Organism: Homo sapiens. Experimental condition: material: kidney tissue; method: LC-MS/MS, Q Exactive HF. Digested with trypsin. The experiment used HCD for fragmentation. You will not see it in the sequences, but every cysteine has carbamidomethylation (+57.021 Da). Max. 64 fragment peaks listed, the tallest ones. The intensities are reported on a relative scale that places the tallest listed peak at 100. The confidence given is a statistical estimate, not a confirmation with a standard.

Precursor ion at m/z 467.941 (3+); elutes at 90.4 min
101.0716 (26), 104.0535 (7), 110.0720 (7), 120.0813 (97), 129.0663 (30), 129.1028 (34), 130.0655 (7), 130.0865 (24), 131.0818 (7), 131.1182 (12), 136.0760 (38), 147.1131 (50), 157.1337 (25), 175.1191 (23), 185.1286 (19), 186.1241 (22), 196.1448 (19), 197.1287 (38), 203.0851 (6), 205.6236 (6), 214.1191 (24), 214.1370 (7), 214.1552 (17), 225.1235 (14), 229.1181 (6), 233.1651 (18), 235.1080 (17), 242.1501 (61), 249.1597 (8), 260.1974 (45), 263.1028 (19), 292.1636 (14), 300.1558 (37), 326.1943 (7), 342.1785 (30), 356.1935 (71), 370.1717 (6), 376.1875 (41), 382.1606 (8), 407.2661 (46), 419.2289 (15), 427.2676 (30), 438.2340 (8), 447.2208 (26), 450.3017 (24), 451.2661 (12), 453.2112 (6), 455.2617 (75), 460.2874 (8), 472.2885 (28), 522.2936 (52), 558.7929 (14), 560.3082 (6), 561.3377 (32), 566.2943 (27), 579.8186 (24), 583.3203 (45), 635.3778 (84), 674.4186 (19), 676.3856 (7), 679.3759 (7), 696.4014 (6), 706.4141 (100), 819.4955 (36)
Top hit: LQNVQIALDFLK
Estimated probability: 99%
Modifications: none
Chemical formula: C65H108N16O18
Theoretical neutral mass: 1400.8028 Da
Bond coverage: 10 of 11
From protein: Microtubule-actin cross-linking factor 1, isoforms 1/2/3/4/5 (MACF1, Q9UPN3)
Peak identities:
101.0716: immonium Q
120.0813: immonium F
129.1028: y1-H2O
130.0865: y1-NH3
147.1131: y1
157.1337: int(IA-CO)
185.1286: int(IA)
186.1241: int(NV-CO)
214.1191: int(NV)
214.1552: a2
225.1235: b2-NH3
229.1181: int(LD)
235.1080: int(DF-CO)
242.1501: b2
260.1974: y2
263.1028: int(DF)
300.1558: int(ALD)
342.1785: int(QNV)
356.1935: b3
376.1875: int(LDF)
407.2661: y3
427.2676: a4
438.2340: b4-NH3
447.2208: int(ALDF)
455.2617: b4
522.2936: y4
566.2943: b5-NH3
583.3203: b5
635.3778: y5
679.3759: b6-NH3
696.4014: b6
706.4141: y6
819.4955: y7